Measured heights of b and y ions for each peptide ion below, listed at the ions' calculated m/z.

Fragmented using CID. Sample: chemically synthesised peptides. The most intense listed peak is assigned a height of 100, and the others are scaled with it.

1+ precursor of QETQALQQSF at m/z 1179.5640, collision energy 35
359.156 2 b3
381.177 5 y3
487.215 7 b4
509.235 31 y4
558.252 14 b5
622.320 31 y5
671.336 60 b6
693.357 29 y6
799.394 74 b7
821.415 29 y7
922.463 50 y8
927.453 100 b8
1014.485 100 b9

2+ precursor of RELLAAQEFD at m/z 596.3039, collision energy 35
281.113 19 y2
286.151 1 b2
327.700 1 b6(2+)
391.730 11 b7(2+)
399.235 6 b3
410.156 10 y3
456.251 31 b8(2+)
512.319 22 b4
529.785 100 b9(2+)
538.214 29 y4
583.356 26 b5
609.251 13 y5
654.393 34 b6
680.289 13 y6
782.452 39 b7
793.373 5 y7
906.457 2 y8
911.495 66 b8
1058.563 2 b9

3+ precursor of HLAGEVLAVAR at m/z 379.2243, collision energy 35
173.116 2 y3(2+)
175.119 8 y1
208.634 8 y4(2+)
246.156 14 y2
251.150 1 b2
265.176 28 y5(2+)
304.164 11 b6(2+)
314.711 7 y6(2+)
322.187 3 b3
345.224 45 y3
360.706 71 b7(2+)
396.224 91 b8(2+)
416.262 100 y4
443.261 1 y9(2+)
445.758 16 b9(2+)
481.277 6 b10(2+)
508.251 16 b5
529.346 21 y5
607.320 63 b6
720.404 10 b7
791.441 2 b8

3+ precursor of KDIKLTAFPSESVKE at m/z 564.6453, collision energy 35
243.158 2 b4(2+)
244.129 3 b2
276.155 8 y2
296.153 3 y5(2+)
299.700 1 b5(2+)
339.669 3 y6(2+)
350.224 2 b6(2+)
357.213 11 b3
375.224 2 y3
385.742 4 b7(2+)
388.195 97 y7(2+)
459.276 29 b8(2+)
461.729 15 y8(2+)
462.256 17 y4
485.308 13 b4
497.248 5 y9(2+)
507.803 11 b9(2+)
547.772 25 y10(2+)
551.319 13 b10(2+)
591.298 8 y5
598.392 8 b5
604.314 4 y11(2+)
615.840 6 b11(2+)
659.356 8 b12(2+)
668.361 13 y12(2+)
678.330 20 y6
699.440 15 b6
708.890 32 b13(2+)
724.903 10 y13(2+)
770.477 11 b7
772.938 95 b14(2+)
775.383 100 y7
782.417 58 y14(2+)
917.545 36 b8
922.452 9 y8
993.489 4 y9
1094.536 2 y10